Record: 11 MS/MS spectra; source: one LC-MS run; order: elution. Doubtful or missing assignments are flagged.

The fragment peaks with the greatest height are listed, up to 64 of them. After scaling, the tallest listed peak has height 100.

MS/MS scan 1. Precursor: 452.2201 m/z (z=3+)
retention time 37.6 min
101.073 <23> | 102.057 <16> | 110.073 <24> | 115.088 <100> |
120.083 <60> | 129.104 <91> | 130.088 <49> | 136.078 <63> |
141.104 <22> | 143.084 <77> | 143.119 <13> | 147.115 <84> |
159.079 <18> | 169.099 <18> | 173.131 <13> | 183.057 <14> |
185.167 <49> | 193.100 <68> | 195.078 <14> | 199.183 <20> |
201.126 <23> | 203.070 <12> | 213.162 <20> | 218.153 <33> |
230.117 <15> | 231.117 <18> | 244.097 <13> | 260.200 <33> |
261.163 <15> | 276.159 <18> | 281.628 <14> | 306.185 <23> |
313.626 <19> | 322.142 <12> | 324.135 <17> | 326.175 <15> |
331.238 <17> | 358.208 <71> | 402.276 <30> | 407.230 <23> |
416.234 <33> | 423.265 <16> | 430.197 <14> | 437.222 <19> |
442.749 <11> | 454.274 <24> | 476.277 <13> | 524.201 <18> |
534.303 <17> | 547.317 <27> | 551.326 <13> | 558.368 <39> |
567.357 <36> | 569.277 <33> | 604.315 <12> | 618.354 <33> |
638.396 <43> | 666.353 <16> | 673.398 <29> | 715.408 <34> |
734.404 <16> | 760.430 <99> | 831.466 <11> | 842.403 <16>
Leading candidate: QM[+15.9949]HQFDQYLK isolated at M+1 98%
Calculated mass: 1352.6183 Da | Share of listed intensity explained: 27%
Labelled peaks: a1 at 101.073 | H immonium at 110.073 | F immonium at 120.083 | y1-H2O at 129.104 | y1-NH3 at 130.088 | Y immonium at 136.078 | y1 at 147.115 | y2 at 260.200 | y3 at 423.265 | b4-NH3 at 524.201 | y4-NH3 at 534.303 | y4 at 551.326 | y5 at 666.353

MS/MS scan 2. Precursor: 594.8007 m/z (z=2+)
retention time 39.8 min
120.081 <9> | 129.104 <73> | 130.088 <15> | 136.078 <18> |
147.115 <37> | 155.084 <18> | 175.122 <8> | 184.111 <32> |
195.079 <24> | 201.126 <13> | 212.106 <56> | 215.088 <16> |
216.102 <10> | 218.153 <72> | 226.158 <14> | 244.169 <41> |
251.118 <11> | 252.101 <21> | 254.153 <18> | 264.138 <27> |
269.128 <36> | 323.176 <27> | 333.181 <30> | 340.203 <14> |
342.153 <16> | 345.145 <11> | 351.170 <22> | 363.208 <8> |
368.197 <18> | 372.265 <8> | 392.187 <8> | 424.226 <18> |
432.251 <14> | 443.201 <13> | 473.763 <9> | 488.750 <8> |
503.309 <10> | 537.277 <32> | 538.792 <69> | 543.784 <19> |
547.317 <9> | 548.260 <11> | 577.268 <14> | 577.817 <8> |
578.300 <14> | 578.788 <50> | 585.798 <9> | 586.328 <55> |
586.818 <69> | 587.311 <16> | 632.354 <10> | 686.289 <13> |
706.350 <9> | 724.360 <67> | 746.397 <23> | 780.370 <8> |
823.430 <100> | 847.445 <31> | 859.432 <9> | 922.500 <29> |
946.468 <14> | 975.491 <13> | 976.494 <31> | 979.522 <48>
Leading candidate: C[+39.9949]VVTNEMKPK 75%
Labelled peaks: y1-H2O at 129.104 | y1-NH3 at 130.088 | y1 at 147.115 | a2 at 215.088 | y2-H2O at 226.158 | y2 at 244.169 | b3 at 342.153 | y3 at 372.265 | y7++ at 424.226 | b4 at 443.201 | y8++ at 473.763 | y4 at 503.309 | parent-H2O++ at 585.798 | y5 at 632.354 | b6 at 686.289 | y6 at 746.397 | y7 at 847.445

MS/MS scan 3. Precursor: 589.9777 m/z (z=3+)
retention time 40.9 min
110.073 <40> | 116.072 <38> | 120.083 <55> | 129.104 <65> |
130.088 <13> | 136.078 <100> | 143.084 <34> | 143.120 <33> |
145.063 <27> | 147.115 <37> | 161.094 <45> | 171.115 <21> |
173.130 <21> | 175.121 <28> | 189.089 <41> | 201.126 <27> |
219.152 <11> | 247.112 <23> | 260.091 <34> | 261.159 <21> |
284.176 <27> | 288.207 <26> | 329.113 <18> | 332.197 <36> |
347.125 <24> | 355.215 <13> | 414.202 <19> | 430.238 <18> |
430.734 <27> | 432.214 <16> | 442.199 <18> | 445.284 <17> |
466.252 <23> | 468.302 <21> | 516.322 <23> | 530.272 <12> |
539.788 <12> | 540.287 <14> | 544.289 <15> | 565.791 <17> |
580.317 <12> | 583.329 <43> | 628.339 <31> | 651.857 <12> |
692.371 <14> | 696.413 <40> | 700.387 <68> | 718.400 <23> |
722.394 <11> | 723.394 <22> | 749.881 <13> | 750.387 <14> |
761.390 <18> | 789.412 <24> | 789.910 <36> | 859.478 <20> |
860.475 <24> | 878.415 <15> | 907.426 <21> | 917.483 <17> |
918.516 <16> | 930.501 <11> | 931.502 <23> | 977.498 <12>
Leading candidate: STFEKDQAYLDLAHK isolated at M+2 99%
Calculated mass: 1764.8683 Da | Share of listed intensity explained: 41%
Labelled peaks: H immonium at 110.073 | F immonium at 120.083 | y1-H2O at 129.104 | y1-NH3 at 130.088 | Y immonium at 136.078 | y1 at 147.115 | a2 at 161.094 | b2 at 189.089 | y2 at 284.176 | y3 at 355.215 | y7++ at 430.238 | y4 at 468.302 | y5 at 583.329 | y6 at 696.413 | y13++ at 789.412 | y13++ 13C at 789.910 | y7 at 859.478 | y7 13C at 860.475 | b8 at 907.426

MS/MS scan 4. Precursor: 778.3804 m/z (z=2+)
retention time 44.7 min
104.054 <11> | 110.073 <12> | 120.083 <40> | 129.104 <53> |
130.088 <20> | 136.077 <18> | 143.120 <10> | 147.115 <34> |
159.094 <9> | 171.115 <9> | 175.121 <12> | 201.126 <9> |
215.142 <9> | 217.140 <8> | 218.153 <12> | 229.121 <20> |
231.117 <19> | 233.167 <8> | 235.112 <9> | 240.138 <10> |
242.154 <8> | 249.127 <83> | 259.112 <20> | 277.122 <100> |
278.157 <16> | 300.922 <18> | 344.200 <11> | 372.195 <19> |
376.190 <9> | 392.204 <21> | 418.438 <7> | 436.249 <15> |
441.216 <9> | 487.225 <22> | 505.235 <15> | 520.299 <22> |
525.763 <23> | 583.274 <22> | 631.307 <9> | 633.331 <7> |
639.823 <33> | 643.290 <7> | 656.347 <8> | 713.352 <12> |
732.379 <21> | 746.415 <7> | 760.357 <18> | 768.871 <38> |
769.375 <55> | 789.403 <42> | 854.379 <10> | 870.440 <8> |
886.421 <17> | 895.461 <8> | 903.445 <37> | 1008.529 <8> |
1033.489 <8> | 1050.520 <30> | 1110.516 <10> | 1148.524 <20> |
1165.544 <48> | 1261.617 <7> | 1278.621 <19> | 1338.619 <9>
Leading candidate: EFIDFNGPDKNMK isolated at M+1 99%
Calculated mass: 1553.7184 Da | Share of listed intensity explained: 75%
Labelled peaks: M immonium at 104.054 | F immonium at 120.083 | y1-H2O at 129.104 | y1-NH3 at 130.088 | y1 at 147.115 | internal-ID-CO at 201.126 | internal-ID at 229.121 | a2 at 249.127 | b2-H2O at 259.112 | b2 at 277.122 | y2 at 278.157 | b3-H2O at 372.195 | internal-FID at 376.190 | y3 at 392.204 | b4-H2O at 487.225 | b4 at 505.235 | y4 at 520.299 | y9++ at 525.763 | y10++ at 583.274 | y11-NH3++ at 631.307 | y11++ at 639.823 | y12++ at 713.352 | y6 at 732.379 | parent-H2O++ at 768.871 | parent-H2O++ 13C at 769.375 | y7 at 789.403 | y8-NH3 at 886.421 | y8 at 903.445 | y9-NH3 at 1033.489 | y9 at 1050.520 | y10-NH3 at 1148.524 | y10 at 1165.544 | y11-NH3 at 1261.617 | y11 at 1278.621

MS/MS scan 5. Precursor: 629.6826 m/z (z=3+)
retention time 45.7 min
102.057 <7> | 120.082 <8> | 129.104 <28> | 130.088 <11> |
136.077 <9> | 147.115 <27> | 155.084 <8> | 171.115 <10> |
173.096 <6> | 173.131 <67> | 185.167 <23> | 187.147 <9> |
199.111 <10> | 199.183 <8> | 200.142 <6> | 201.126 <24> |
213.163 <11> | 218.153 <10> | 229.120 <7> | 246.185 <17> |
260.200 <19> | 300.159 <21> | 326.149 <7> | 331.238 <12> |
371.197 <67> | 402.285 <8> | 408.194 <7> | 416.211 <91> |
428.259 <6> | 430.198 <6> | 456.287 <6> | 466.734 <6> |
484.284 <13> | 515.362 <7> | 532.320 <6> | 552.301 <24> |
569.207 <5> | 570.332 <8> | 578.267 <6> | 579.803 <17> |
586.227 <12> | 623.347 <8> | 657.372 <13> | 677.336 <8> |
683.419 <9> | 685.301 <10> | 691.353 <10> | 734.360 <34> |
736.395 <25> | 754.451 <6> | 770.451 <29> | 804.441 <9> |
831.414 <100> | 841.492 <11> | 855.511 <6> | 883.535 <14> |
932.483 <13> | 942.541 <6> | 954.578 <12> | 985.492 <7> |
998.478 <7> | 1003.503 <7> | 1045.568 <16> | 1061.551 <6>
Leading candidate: SINDKVLIATPGGNMEVK isolated at M+1 99%
Calculated mass: 1884.9979 Da | Share of listed intensity explained: 59%
Labelled peaks: E immonium at 102.057 | y1-H2O at 129.104 | y1-NH3 at 130.088 | y1 at 147.115 | internal-PG at 155.084 | internal-TP-CO at 171.115 | internal-AT at 173.096 | a2 at 173.131 | internal-VL-CO at 185.167 | internal-TP at 199.111 | b2 at 201.126 | internal-VL at 213.163 | internal-EV at 229.120 | y2 at 246.185 | internal-PGGN at 326.149 | y8++ at 416.211 | b4 at 430.198 | internal-DKVL at 456.287 | y9++ at 466.734 | parent-H2O+++ at 623.347 | b6 at 657.372 | y6 at 677.336 | y7 at 734.360 | b7 at 770.451 | y8 at 831.414 | b8 at 883.535 | b9 at 954.578 | y10-H2O at 985.492 | y10 at 1003.503

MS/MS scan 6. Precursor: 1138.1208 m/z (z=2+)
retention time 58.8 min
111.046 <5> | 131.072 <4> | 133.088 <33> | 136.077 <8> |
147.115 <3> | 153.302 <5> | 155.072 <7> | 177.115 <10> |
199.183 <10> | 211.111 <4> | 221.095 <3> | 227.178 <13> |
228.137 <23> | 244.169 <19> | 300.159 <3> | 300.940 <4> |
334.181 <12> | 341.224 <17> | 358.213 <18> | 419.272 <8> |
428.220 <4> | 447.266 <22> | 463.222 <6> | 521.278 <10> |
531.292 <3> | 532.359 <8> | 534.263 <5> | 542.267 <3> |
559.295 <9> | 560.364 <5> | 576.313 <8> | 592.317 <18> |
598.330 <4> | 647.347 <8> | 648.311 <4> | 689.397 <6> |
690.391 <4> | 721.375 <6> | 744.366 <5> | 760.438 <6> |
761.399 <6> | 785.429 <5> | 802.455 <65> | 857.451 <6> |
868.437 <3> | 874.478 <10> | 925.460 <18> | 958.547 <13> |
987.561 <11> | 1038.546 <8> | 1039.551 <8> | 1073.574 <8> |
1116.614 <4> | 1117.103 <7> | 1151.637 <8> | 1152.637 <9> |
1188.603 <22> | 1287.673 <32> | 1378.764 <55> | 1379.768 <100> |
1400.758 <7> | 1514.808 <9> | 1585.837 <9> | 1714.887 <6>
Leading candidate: ILYGIEANIVDDGVPIAYNPK isolated at M+1 99%
Calculated mass: 2273.1943 Da | Share of listed intensity explained: 52%
Labelled peaks: Y immonium at 136.077 | y1 at 147.115 | a2 at 199.183 | internal-YG at 221.095 | b2 at 227.178 | internal-NI at 228.137 | y2 at 244.169 | internal-GIE at 300.159 | internal-LYG at 334.181 | y3 at 358.213 | a4 at 419.272 | internal-IEAN at 428.220 | b4 at 447.266 | internal-YGIE at 463.222 | y4 at 521.278 | internal-PIAYN at 559.295 | y5 at 592.317 | b6 at 689.397 | b7 at 760.438 | y7-NH3 at 785.429 | y7 at 802.455 | b8-NH3 at 857.451 | b8 at 874.478 | y9 at 958.547 | b9 at 987.561 | y10 at 1073.574 | y11 at 1188.603 | y12 at 1287.673 | y13 at 1400.758 | y14 at 1514.808 | y15 at 1585.837 | y16 at 1714.887

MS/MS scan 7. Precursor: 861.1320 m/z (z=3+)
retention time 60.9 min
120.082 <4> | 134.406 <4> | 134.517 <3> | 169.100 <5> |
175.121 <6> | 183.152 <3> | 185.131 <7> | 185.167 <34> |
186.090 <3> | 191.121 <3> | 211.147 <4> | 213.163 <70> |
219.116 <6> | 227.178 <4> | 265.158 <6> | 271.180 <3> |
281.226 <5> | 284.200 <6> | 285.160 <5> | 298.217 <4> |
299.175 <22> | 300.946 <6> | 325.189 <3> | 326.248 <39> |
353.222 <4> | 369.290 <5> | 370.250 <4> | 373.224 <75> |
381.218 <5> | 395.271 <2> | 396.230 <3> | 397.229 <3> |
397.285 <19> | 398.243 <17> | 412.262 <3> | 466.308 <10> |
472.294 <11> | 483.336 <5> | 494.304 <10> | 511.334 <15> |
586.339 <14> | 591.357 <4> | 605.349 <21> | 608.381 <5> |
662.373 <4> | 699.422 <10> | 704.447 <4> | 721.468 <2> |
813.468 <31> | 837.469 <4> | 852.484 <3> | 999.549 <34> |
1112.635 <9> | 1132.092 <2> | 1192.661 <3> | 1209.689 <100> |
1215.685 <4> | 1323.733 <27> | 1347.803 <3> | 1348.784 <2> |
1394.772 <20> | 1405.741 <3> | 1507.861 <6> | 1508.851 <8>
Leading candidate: no reliable match

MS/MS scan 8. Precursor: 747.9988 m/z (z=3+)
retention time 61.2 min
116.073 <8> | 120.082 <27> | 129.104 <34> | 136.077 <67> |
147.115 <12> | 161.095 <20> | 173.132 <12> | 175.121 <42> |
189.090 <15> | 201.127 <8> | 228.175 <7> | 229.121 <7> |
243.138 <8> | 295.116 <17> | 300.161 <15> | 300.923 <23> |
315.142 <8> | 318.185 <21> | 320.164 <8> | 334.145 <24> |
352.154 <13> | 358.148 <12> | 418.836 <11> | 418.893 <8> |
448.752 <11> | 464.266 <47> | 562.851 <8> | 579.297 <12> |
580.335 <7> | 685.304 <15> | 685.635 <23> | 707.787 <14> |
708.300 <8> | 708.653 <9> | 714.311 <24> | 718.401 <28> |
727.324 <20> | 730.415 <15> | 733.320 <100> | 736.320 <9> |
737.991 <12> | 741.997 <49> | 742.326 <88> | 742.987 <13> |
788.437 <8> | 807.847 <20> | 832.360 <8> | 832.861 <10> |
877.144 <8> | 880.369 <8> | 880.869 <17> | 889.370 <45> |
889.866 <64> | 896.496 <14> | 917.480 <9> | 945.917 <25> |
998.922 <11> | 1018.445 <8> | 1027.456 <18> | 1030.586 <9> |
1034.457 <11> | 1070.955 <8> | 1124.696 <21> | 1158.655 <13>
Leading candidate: TSYLYSIPMNYYEDFAAR plus a calcium ion in place of two protons (+37.947 Da), site not determined 90%
Labelled peaks: F immonium at 120.082 | Y immonium at 136.077 | a2 at 161.095 | internal-SI-CO at 173.132 | y1 at 175.121 | b2 at 189.090 | internal-SI at 201.127 | y3-NH3 at 300.161 | b3-H2O at 334.145 | b3 at 352.154 | y4 at 464.266 | y5 at 579.297 | y16+++ at 685.304 | y16+++ 13C at 685.635 | y11++ at 707.787 | y17+++ at 714.311 | parent-H2O+++ at 741.997 | parent-NH3+++ at 742.326 | y13++ at 807.847 | y14-H2O++ at 880.369 | y14-NH3++ at 880.869 | y14++ at 889.370 | y14++ 13C at 889.866 | y15++ at 945.917 | y16-H2O++ at 1018.445 | y16++ at 1027.456 | y17++ at 1070.955

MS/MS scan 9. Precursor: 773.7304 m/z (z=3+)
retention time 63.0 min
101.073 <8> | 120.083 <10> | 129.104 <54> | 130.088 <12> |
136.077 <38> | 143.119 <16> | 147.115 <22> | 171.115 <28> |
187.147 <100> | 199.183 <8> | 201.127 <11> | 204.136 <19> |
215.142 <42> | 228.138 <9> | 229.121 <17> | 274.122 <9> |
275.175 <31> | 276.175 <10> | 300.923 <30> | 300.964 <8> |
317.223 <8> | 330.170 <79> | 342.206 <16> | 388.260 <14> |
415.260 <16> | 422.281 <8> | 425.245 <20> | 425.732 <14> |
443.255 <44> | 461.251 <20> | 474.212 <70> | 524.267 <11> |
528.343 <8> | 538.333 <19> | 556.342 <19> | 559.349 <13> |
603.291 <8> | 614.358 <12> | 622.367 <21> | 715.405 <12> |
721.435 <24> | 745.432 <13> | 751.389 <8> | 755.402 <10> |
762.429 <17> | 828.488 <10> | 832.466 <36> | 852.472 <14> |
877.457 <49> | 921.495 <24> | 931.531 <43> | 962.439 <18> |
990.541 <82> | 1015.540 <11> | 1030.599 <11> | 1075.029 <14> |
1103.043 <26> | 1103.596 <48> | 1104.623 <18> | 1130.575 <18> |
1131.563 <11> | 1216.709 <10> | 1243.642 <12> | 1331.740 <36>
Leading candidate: LGGDDFDNKIIDYMVAEFKK isolated at M+1 99%
Calculated mass: 2317.1300 Da | Share of listed intensity explained: 23%
Labelled peaks: F immonium at 120.083 | y1-H2O at 129.104 | y1-NH3 at 130.088 | Y immonium at 136.077 | a2 at 143.119 | y1 at 147.115 | b2 at 171.115 | b3 at 228.138 | y3 at 422.281 | y5 at 622.367 | y6 at 721.435 | y7 at 852.472 | b9 at 962.439 | y8 at 1015.540 | y19++ at 1103.043 | y9 at 1130.575 | y10 at 1243.642

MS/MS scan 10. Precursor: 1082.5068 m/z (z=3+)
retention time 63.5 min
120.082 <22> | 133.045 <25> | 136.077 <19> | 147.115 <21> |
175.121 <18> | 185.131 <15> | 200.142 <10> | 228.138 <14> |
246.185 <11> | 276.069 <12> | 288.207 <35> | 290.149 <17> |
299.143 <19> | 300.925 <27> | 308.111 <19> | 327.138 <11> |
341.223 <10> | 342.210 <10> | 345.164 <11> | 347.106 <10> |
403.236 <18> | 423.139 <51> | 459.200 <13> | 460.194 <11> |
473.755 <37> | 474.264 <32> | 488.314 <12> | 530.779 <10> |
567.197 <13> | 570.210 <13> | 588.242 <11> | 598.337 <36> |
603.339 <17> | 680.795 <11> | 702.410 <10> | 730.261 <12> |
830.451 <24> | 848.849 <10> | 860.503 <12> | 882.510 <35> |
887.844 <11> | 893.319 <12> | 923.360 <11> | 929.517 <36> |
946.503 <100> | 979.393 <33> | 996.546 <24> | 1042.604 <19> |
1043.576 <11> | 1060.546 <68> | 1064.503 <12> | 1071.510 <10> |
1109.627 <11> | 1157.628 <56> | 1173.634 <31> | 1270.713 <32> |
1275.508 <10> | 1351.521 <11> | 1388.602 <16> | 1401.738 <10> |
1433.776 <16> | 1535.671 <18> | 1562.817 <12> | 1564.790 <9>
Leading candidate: IAC[+57.0215]DFC[+57.0215]QEHNLFC[+57.0215]FDLLNPM[+15.9949]VDEIVK isolated at M+2 98%
Calculated mass: 3242.4545 Da | Share of listed intensity explained: 51%
Labelled peaks: F immonium at 120.082 | C(cam) immonium at 133.045 | y1 at 147.115 | b2 at 185.131 | y2 at 246.185 | internal-LLN at 341.223 | b3 at 345.164 | internal-AC[+57.0215]D at 347.106 | internal-C[+57.0215]DF at 423.139 | internal-PM[+15.9949]VD at 459.200 | b4 at 460.194 | y8++ at 473.755 | y4 at 488.314 | y9++ at 530.779 | internal-FC[+57.0215]FD at 570.210 | internal-PM[+15.9949]VDE at 588.242 | y5 at 603.339 | y6 at 702.410 | y8-CH4SO at 882.510 | y8 at 946.503 | b15++ at 979.393 | y9-CH4SO at 996.546 | y9 at 1060.546 | y10-CH4SO at 1109.627 | y10 at 1173.634 | b10 at 1275.508 | b11 at 1388.602 | y12 at 1401.738 | b12 at 1535.671

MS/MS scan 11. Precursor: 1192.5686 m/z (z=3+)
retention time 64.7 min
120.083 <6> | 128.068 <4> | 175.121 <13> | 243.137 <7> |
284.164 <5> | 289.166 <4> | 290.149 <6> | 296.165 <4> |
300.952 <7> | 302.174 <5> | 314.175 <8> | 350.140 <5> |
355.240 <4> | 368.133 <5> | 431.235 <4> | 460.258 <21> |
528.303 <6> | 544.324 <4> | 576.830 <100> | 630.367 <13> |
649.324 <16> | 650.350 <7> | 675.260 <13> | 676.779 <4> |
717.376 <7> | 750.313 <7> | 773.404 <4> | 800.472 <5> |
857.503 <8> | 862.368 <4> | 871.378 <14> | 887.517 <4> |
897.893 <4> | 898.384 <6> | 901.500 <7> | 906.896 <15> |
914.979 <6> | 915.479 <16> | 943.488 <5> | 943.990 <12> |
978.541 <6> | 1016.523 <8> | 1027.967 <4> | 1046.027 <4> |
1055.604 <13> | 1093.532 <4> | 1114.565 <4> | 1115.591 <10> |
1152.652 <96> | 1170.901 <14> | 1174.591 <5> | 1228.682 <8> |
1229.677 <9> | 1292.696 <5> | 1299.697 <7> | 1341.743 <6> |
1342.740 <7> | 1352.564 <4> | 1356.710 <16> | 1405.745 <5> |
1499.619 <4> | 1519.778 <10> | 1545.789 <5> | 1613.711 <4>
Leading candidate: AGGNDEAHQLDEDFLEALEYGM[+15.9949]PPTGGLGIGIDR isolated at M+2 90%
Calculated mass: 3572.6366 Da | Share of listed intensity explained: 65%
Labelled peaks: F immonium at 120.083 | y1 at 175.121 | internal-LE at 243.137 | y2 at 290.149 | internal-PPT at 296.165 | internal-LEA at 314.175 | internal-EYG at 350.140 | internal-YGM[+15.9949] at 368.133 | y4 at 460.258 | y11++ at 528.303 | y12++ at 576.830 | y6 at 630.367 | y13++ at 650.350 | b13++ at 676.779 | b14++ at 750.313 | y8 at 800.472 | y9 at 857.503 | b16-H2O++ at 862.368 | b16++ at 871.378 | b17-H2O++ at 897.893 | b17-NH3++ at 898.384 | b17++ at 906.896 | b19++ at 1027.967 | y11 at 1055.604 | y12 at 1152.652 | y13 at 1299.697 | b13 at 1352.564 | y14 at 1356.710 | b14 at 1499.619 | y15 at 1519.778

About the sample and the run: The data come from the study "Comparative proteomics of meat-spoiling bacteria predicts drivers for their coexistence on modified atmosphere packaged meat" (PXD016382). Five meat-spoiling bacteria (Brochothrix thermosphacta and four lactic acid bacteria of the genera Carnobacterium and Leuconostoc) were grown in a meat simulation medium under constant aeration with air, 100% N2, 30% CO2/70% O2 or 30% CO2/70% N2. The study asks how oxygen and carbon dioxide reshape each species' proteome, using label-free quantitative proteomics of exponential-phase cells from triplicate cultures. The protease here was trypsin. Run on Q Exactive HF-X, fragmented with HCD.